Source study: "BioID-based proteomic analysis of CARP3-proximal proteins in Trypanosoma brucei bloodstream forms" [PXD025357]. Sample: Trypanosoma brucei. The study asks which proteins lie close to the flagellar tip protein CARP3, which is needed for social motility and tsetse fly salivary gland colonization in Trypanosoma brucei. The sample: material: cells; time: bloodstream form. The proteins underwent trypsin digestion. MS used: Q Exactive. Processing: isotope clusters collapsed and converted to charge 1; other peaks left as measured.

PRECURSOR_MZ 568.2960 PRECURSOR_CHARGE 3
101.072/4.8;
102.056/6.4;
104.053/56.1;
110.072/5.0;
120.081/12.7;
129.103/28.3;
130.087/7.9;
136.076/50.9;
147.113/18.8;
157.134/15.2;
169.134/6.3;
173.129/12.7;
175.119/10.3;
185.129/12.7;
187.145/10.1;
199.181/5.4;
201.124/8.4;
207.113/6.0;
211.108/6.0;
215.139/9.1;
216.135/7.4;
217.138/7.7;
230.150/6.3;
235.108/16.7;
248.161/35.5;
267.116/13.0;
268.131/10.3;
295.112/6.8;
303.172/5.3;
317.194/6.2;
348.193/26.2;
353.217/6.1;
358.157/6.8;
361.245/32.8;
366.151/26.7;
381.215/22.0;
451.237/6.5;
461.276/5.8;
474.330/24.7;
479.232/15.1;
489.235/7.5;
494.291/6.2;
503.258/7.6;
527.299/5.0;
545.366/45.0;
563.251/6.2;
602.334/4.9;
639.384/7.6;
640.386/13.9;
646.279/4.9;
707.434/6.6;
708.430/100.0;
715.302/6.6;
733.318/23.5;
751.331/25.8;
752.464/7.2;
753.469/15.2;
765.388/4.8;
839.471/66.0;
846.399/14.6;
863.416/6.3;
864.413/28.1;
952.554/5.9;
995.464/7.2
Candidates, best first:
1. SKESMTSLMYAIITK (prob. 0.99)
Mods: none; Molecular formula: C74H127N17O24S2; Monoisotopic mass: 1701.8681 Da; Backbone bonds with an ion: 10 of 14; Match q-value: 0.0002; Protein: Uncharacterized protein (Tb03.48K5.840, Q582N1); Protein positions: 166-180; Taxon: Trypanosoma brucei; Residues whose order the peaks leave open: S1-K2, E3-M5, T6-S7
Peak identities:
ion	m/z
y1	147.113
y2	248.161
y3	361.245
y4	474.330
y5	545.366
y6	708.430
y7	839.471
y8	952.554
b2	216.135
b5	563.251
b7	751.331
b8	864.413
b9	995.464
y1-H2O	129.103
y1-NH3	130.087
y2-H2O	230.150
b7-H2O	733.318
b8-H2O	846.399
internal-AI-CO	157.134
internal-SL-CO	173.129
internal-AI	185.129
internal-IT-CO	187.145
internal-SL	201.124
internal-YA-CO	207.113
internal-IT	215.139
internal-YA	235.108
internal-MY-CO	267.116
internal-MY	295.112
internal-YAI	348.193
internal-MYA	366.151
internal-YAII	461.276
internal-LMYA	479.232
Imm-E	102.056
Imm-M	104.053
Imm-Y	136.076